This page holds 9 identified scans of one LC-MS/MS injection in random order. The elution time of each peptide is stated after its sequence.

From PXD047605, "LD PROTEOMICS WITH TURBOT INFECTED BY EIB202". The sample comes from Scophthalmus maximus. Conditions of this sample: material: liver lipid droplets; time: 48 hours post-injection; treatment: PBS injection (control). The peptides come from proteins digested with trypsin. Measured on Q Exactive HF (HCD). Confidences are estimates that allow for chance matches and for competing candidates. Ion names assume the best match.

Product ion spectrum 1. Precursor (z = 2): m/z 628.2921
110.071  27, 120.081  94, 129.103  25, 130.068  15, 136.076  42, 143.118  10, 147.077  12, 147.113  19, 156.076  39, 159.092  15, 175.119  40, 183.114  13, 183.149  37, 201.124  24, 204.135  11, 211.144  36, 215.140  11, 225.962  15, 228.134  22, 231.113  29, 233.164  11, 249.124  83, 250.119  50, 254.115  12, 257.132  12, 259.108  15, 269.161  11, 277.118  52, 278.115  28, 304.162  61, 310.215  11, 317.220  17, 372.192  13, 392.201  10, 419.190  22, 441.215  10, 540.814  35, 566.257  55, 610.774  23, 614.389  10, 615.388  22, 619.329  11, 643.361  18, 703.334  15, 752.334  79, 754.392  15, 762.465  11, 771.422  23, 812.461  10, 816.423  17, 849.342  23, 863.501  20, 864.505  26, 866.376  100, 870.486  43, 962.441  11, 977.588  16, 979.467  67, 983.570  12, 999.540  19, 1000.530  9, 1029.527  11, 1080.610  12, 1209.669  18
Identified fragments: y1+ (175.119), y2+ (304.162), y3+ (419.190), y4+ (566.257), y5+ (752.334), y6+ (866.376), y7+ (979.467), b2+ (277.118), y7-NH3+ (962.441), b2-H2O+ (259.108), b3-H2O+ (372.192), a2+ (249.124), internal LN (228.134), immonium F (120.081), immonium W (159.092)
Putative peptide: EFLNWFDER (confidence 0.99)
Eluted at 61.6 min

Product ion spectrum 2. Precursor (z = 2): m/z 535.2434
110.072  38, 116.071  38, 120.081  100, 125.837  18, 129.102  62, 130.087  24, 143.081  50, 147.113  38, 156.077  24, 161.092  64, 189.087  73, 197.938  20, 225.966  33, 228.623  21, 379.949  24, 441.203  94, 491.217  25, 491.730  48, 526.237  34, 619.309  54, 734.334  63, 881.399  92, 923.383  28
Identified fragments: y1+ (147.113), y4+ (491.217), y5+ (619.309), y6+ (734.334), y7+ (881.399), y7++ (441.203), y8++ (491.730), b2+ (189.087), b8+ (923.383), y1-H2O+ (129.102), y1-NH3+ (130.087), a2+ (161.092), parent-H2O++ (526.237), immonium F (120.081)
Putative peptide: STFDKDNDK (confidence 0.99)
Eluted at 4.1 min

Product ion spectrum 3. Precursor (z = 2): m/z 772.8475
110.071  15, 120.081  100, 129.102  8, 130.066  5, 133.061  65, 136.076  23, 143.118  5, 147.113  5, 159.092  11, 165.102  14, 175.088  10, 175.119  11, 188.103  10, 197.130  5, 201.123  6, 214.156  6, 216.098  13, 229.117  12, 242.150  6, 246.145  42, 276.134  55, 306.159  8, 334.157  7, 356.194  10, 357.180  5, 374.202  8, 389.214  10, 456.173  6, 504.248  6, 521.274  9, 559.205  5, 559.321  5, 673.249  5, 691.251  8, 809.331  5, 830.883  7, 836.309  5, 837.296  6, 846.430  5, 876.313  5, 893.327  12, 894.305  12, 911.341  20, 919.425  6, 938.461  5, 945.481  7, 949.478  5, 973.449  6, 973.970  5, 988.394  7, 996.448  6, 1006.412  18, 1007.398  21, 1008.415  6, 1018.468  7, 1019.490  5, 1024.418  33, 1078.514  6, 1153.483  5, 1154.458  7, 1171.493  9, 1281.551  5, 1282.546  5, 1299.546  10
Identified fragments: y1+ (133.061), y2+ (246.145), y3+ (374.202), y4+ (521.274), b2+ (216.098), b7+ (691.251), b9+ (911.341), b10+ (1024.418), b11+ (1171.493), b12+ (1299.546), y2-NH3+ (229.117), y3-H2O+ (356.194), y3-NH3+ (357.180), y4-NH3+ (504.248), b6-NH3+ (559.205), b7-H2O+ (673.249), b8-H2O+ (836.309), b8-NH3+ (837.296), b9-H2O+ (893.327), b9-NH3+ (894.305), b10-H2O+ (1006.412), b10-NH3+ (1007.398), b11-H2O+ (1153.483), b11-NH3+ (1154.458), b12-H2O+ (1281.551), a2+ (188.103), internal QI-CO (214.156), internal QI (242.150), internal FQ (276.134), immonium F (120.081), immonium Y (136.076), b12-H2O+ 13C (1282.546)
Putative peptide: NTDGSTDYGIFQIN (confidence 0.99)
Eluted at 56.8 min

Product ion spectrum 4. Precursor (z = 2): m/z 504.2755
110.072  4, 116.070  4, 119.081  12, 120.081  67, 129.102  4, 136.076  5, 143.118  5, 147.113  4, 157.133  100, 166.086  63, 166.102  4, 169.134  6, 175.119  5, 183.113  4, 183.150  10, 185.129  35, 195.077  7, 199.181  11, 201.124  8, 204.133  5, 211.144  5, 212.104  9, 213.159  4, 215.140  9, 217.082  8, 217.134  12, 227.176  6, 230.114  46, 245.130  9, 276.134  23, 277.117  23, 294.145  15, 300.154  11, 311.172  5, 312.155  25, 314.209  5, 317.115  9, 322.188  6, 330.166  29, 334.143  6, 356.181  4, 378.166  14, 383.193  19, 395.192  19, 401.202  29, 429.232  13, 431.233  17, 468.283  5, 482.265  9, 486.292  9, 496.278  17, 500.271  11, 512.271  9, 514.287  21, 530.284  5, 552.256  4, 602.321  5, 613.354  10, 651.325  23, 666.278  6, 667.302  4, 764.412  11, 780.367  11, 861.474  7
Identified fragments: y1+ (166.086), y2+ (294.145), y3+ (395.192), b2+ (185.129), b3+ (300.154), b4+ (401.202), b5+ (514.287), b6+ (613.354), y2-H2O+ (276.134), y2-NH3+ (277.117), y3-NH3+ (378.166), b4-H2O+ (383.193), b5-H2O+ (496.278), a2+ (157.133), a5+ (486.292), internal VT-H2O (183.113), internal VT (201.124), internal TQ-H2O (212.104), internal LV (213.159), internal TL (215.140), internal DT (217.082), internal TQ (230.114), internal IDT-H2O (312.155), internal TLV (314.209), internal IDT (330.166), internal DTLV (429.232), immonium F (120.081)
Putative peptide: AIDTLVTQF (confidence 0.99)
Eluted at 60.6 min

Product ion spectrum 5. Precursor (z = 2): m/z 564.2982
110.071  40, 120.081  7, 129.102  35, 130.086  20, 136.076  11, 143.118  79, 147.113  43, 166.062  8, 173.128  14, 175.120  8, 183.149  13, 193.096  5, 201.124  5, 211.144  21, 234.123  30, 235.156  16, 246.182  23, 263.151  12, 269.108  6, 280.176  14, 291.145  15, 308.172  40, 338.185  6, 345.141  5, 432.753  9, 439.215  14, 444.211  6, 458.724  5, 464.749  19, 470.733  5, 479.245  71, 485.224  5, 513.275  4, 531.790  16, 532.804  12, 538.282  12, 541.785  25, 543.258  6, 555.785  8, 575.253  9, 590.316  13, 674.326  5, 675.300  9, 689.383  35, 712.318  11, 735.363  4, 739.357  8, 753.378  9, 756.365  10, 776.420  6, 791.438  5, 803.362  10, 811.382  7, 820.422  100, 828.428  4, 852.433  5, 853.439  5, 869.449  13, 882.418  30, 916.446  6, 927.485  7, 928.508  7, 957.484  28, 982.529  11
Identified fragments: y1+ (147.113), y2+ (246.182), y5+ (590.316), y6+ (689.383), y7+ (820.422), y8+ (957.484), y8++ (479.245), b2+ (308.172), b3+ (439.215), b4+ (538.282), b6+ (753.378), b7+ (882.418), y1-H2O+ (129.102), y1-NH3+ (130.086), y8-NH3++ (470.733), b6-H2O+ (735.363), a1+ (143.118), a2+ (280.176), parent-NH3++ (555.785), internal VT-CO (173.128), internal VT (201.124), internal HM (269.108), internal TNE (345.141), internal VTNE (444.211), immonium H (110.071)
Putative peptide: (+57.02)-LHMVTNEVK (confidence 0.85); another sequence or form (confidence 0.15)
Eluted at 12.4 min

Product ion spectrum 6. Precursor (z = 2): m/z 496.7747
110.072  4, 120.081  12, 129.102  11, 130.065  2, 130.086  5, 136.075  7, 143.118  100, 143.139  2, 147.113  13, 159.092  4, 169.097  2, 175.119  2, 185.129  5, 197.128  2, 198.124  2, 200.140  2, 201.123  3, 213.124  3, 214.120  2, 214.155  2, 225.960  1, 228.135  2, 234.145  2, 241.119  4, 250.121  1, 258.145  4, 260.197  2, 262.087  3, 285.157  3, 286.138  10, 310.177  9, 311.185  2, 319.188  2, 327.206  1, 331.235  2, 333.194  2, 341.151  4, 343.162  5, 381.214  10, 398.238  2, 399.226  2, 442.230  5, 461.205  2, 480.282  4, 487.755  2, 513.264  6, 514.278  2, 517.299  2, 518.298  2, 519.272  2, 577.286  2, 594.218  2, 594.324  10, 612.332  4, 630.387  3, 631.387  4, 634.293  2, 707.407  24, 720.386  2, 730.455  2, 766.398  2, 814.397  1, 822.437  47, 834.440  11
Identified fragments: y1+ (147.113), y2+ (310.177), y3+ (381.214), y4+ (480.282), y5+ (594.324), y6+ (707.407), y7+ (822.437), b2+ (286.138), b3+ (399.226), b4+ (513.264), b5+ (612.332), y1-H2O+ (129.102), y1-NH3+ (130.086), a1+ (143.118), a2+ (258.145), internal LN-CO (200.140), internal NV (214.120), internal LN (228.135), internal NVA (285.157), internal DLN (343.162), internal LNVA (398.238), internal DLNV (442.230), immonium Y (136.075)
Putative peptide: (+57.02)-IDLNVAYK (confidence 0.85); another sequence or form (confidence 0.15)
Eluted at 31.3 min

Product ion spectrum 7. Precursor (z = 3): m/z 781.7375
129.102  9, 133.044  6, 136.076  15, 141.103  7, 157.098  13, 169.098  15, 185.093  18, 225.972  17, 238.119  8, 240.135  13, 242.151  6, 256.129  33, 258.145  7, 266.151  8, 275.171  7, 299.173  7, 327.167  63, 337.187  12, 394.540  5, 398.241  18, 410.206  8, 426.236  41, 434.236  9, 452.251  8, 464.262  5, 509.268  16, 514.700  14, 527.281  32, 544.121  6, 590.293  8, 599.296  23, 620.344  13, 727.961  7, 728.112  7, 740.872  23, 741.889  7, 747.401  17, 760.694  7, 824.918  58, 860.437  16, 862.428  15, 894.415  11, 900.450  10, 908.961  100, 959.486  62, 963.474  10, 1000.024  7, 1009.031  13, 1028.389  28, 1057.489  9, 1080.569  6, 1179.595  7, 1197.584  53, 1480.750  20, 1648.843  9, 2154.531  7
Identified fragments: y2+ (275.171), y7+ (747.401), y8+ (862.428), y9+ (963.474), y11+ (1197.584), y11++ (599.296), y14+ (1480.750), y14++ (740.872), y16+ (1648.843), y16++ (824.918), y17++ (860.437), y18++ (908.961), y19++ (959.486), y20++ (1009.031), b2+ (185.093), b3+ (256.129), b4+ (327.167), b5+ (426.236), b6+ (527.281), y1-H2O+ (129.102), y2-NH3+ (258.145), y11-H2O++ (590.293), y18-NH3++ (900.450), y20-H2O++ (1000.024), b3-H2O+ (238.119), b6-H2O+ (509.268), a2+ (157.098), a4+ (299.173), a5+ (398.241), internal PA-CO (141.103), internal PA (169.098), internal PAA (240.135), internal AAV (242.151), internal PAP (266.151), internal PAPA (337.187), internal PAPAP (434.236), internal PAPSV (452.251)
Putative peptide: SPAAVTPAPAPSVPHTN(+0.98)GTSVQQK (confidence 0.99)
Eluted at 22.0 min

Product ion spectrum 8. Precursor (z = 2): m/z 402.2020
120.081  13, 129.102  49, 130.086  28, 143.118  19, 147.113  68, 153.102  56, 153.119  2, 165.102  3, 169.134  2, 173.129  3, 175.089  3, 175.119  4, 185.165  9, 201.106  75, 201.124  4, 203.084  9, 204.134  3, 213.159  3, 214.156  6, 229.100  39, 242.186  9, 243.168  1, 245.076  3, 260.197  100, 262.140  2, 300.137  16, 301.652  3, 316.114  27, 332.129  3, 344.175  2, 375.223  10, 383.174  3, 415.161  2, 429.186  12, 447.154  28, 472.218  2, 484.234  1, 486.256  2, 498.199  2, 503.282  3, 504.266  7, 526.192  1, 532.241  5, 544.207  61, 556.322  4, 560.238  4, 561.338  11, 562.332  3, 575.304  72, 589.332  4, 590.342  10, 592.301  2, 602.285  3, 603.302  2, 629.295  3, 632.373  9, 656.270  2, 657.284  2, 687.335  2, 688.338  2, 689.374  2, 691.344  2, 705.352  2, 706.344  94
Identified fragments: y1+ (147.113), y2+ (260.197), y3+ (375.223), y4+ (504.266), y5+ (575.304), y6+ (706.344), b2+ (229.100), b3+ (300.137), b5+ (544.207), b6+ (657.284), y1-H2O+ (129.102), y1-NH3+ (130.086), y2-H2O+ (242.186), y2-NH3+ (243.168), y4-H2O+ (486.256), y6-H2O+ (688.338), b5-H2O+ (526.192), a2+ (201.106), a6+ (629.295), internal MA-CO (175.089), internal MA (203.084), internal ED (245.076), internal AED (316.114), internal MAE (332.129), internal MAED (447.154)
Putative peptide: PMAEDIK (confidence 0.99)
Eluted at 15.4 min

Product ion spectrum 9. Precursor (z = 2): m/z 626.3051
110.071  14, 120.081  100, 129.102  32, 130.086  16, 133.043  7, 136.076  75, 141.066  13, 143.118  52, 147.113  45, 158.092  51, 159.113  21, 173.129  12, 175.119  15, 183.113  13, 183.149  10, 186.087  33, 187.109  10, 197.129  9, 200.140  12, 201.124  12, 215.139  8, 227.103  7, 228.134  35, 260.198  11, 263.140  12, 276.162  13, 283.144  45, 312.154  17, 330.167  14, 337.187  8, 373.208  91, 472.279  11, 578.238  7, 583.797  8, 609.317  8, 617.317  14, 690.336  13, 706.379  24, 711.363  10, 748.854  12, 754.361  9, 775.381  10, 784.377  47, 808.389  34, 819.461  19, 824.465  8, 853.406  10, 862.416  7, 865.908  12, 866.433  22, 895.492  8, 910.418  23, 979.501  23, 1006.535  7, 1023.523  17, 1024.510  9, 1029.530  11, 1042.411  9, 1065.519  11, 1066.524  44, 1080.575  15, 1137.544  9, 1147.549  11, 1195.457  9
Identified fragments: y1+ (147.113), y3+ (373.208), y4+ (472.279), y6+ (706.379), y7+ (819.461), y8+ (979.501), y9+ (1066.524), b2+ (186.087), y1-H2O+ (129.102), y1-NH3+ (130.086), a2+ (158.092), immonium F (120.081), immonium C(cam) (133.043)
Putative peptide: NASC(+57.02)LSFVPEK (confidence 0.99)
Eluted at 30.1 min